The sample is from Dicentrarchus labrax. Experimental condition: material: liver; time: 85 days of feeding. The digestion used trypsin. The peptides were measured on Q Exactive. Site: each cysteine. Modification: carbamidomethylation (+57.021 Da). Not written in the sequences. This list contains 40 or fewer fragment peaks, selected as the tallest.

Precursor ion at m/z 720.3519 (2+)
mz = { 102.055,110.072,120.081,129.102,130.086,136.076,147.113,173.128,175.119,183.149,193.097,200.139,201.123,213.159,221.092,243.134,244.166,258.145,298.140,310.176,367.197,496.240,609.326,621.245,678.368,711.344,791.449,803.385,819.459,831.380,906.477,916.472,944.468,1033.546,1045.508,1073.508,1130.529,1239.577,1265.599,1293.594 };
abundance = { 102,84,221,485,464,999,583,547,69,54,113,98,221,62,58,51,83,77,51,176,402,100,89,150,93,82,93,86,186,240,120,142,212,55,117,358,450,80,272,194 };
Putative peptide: SLDSMDLTTSIEK - 90%
PTMs: none | Elemental formula: C59H102N14O25S | Monoisotopic mass: 1438.6861 Da | Error: +2.2 ppm | Explained intensity: 43% | Bonds covered: 5 of 12 | Protein match: SKI2 subunit of superkiller complex (skic2, A0A8C4E8N0) | Residues: 591-603 | Protein's organism: Dicentrarchus labrax | Precursor neutral mass: 1438.689 Da
Peak assignments: imm E = 102.055; y1-H2O = 129.102; y1-NH3 = 130.086; y1 = 147.113; a2 = 173.128; b2 = 201.123; y2-H2O = 258.145; b3-H2O = 298.140; y6 = 678.368; parent-H2O 2+ = 711.344; y7 = 791.449; y8 = 906.477; y11 = 1239.577; a12 = 1265.599; b12 = 1293.594